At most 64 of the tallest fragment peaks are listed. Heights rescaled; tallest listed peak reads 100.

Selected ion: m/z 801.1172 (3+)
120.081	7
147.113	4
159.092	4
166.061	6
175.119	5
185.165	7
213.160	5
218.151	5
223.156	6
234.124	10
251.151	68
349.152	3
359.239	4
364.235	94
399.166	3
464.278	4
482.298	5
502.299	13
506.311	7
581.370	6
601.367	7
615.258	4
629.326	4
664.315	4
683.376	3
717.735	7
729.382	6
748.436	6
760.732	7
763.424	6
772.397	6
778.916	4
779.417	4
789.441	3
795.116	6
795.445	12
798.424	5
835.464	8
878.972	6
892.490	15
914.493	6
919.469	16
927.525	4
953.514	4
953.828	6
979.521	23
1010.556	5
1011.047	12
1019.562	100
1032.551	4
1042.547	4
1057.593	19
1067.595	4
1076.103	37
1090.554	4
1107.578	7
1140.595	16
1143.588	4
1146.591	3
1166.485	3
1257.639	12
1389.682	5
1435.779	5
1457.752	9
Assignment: LHLPLASLVSINTDNGHLFALR
P(correct): 99%
Mods: none; Calculated monoisotopic mass: 2400.3278 Da; Precursor mass error: +0.8 ppm; Bonds covered: 16 of 21
Assigned peaks:
| m/z | ion |
|---|---|
| 120.08 | imm(F) |
| 175.12 | y1 |
| 185.17 | internal LV-CO |
| 213.16 | internal LV |
| 223.16 | a2 |
| 251.15 | b2 |
| 359.24 | y3 |
| 364.24 | b3 |
| 482.30 | internal PLASL |
| 506.31 | y4 |
| 581.37 | internal PLASLV |
| 629.33 | y11++ |
| 717.74 | y20+++ |
| 729.38 | y13++ |
| 763.42 | y21+++ |
| 778.92 | y14++ |
| 779.42 | y14++ iso1 |
| 795.12 | precursor-H2O+++ |
| 795.45 | precursor-NH3+++ |
| 835.46 | y15++ |
| 878.97 | y16++ |
| 914.49 | y17++ |
| 927.53 | y8 |
| 1010.56 | y19-H2O++ |
| 1011.05 | y19-NH3++ |
| 1019.56 | y19++ |
| 1042.55 | y9 |
| 1057.59 | b20++ |
| 1067.60 | y20-NH3++ |
| 1076.10 | y20++ |
| 1143.59 | y10 |
| 1257.64 | y11 |
| 1457.75 | y13 |
Likely co-fragmented peptide: ETWSFSVAEEMQSGSFVGNLAK (3+), giving y1 147.11, y2 218.15, y5 502.30, y6 601.37, y7 748.44, y9 892.49, y10 979.52, y11 1107.58

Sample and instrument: Sample source (organism): Homo sapiens. MS2 fragmentation method: HCD.